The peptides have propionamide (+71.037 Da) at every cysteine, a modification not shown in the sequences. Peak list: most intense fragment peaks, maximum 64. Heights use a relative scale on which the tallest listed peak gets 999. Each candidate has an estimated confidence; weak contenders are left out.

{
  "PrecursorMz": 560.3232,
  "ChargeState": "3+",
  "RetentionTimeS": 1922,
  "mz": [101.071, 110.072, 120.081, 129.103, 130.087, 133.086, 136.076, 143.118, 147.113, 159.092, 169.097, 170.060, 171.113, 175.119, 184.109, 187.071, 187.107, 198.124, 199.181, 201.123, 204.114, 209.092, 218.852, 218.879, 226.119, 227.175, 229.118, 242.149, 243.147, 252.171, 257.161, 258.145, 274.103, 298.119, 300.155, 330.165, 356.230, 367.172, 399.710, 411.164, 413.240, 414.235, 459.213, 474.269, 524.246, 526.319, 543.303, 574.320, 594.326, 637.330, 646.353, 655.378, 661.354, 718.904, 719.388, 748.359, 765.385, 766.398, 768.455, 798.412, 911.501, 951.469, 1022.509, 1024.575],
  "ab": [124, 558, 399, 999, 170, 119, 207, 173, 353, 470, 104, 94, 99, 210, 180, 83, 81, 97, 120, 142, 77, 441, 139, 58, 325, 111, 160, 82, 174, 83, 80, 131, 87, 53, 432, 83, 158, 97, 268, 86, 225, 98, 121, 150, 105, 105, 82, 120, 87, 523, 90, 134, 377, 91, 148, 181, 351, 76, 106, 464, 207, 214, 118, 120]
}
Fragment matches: immonium Q (101.071), immonium H (110.072), y1-H2O (129.103), y1-NH3 (130.087), y1 (147.113), b2-NH3 (226.119), b2 (243.147), y2-H2O (257.161), y2-NH3 (258.145), internal SGE (274.103), internal LDA (300.155), b3 (356.230), y7++ (399.710), internal HSGE (411.164), internal LDAL (413.240), y5 (574.320), b12++ (646.353), b6 (655.378), y6 (661.354), y13++ (718.904), b7 (768.455), y7 (798.412), y8 (911.501), y9 (1024.575)
Proposed sequence: NKLDALLIHSGELQK
Estimated confidence: 0.99
Lower-ranked matches: -
Formula: C74H127N21O23
Precursor mass error: +3.8 ppm
Backbone bonds with an ion: 9 of 14
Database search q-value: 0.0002
Order not fixed by the main ion series: N1-K2, D4-L6, G11-E12, L13-Q14

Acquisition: The enzyme used for digestion was trypsin. Acquisition was done on Q Exactive.